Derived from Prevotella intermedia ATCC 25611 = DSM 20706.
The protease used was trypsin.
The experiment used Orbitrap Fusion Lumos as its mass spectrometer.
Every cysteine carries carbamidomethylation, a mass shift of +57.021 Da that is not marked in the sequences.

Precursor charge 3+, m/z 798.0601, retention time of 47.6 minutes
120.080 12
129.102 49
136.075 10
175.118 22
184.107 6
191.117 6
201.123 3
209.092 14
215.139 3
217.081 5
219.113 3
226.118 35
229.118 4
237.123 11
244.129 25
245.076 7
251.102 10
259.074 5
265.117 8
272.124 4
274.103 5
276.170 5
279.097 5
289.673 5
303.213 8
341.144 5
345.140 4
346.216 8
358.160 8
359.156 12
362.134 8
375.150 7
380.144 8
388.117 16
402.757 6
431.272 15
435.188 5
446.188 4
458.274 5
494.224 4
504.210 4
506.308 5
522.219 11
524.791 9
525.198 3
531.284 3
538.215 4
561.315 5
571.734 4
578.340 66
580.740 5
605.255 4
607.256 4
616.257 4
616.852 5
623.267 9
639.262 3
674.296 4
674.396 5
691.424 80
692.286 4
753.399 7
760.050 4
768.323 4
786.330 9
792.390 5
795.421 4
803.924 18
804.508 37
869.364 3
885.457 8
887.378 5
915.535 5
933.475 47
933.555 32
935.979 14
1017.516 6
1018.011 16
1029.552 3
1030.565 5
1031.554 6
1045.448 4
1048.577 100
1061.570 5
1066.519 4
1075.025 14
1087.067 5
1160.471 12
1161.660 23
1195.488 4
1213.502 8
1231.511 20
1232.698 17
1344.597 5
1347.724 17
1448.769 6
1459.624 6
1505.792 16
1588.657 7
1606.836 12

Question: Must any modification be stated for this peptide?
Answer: Yes. Modification entry: deamidation on N3.

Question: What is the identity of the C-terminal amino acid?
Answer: It is arginine (R).

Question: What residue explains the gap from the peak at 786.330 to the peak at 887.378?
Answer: Taking the difference yields 101.048, in agreement with threonine (T), residue mass 101.048.

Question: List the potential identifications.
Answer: DKN(deam)YTYTGTDAIDEIIFQKR - confident

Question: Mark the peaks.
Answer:
120.080  Imm-F
136.075  Imm-Y
175.118  y1
201.123  int(ID-CO)
217.081  int(TD)
226.118  b2-H2O
229.118  int(ID)
237.123  int(YT-CO)
244.129  b2
245.076  int(DE)
251.102  int(N(deam)Y-CO)
265.117  int(YT)
274.103  int(GTD)
279.097  int(N(deam)Y)
289.673  y4(2+)
303.213  y2
341.144  b3-H2O
345.140  int(GTDA)
346.216  y5(2+)
358.160  int(IDE)
359.156  b3
362.134  int(N(deam)YT-H2O)
375.150  int(TGTD)
380.144  int(N(deam)YT)
402.757  y6(2+)
431.272  y3
435.188  b7-H2O(2+)
458.274  y7-H2O(2+)
494.224  a4
504.210  b4-H2O
522.219  b4
524.791  y8(2+)
561.315  y4-NH3
571.734  b10-H2O(2+)
578.340  y4
580.740  b10(2+)
605.255  b5-H2O
607.256  b11-H2O(2+)
616.257  b11(2+)
616.852  y10(2+)
623.267  b5
674.396  y5-NH3
691.424  y5
753.399  y13(2+)
768.323  b6-H2O
786.330  b6
792.390  precursor-NH3(3+)
803.924  y14(2+)
804.508  y6
869.364  b7-H2O
885.457  y15(2+)
887.378  b7
915.535  y7-H2O
933.555  y7
935.979  y16(2+)
1017.516  y17(2+)
1030.565  y8-H2O
1031.554  y8-NH3
1045.448  b9
1048.577  y8
1066.519  y18-NH3(2+)
1075.025  y18(2+)
1160.471  b10
1161.660  y9
1213.502  b11-H2O
1231.511  b11
1232.698  y10
1344.597  b12
1347.724  y11
1448.769  y12
1459.624  b13
1505.792  y13
1588.657  b14
1606.836  y14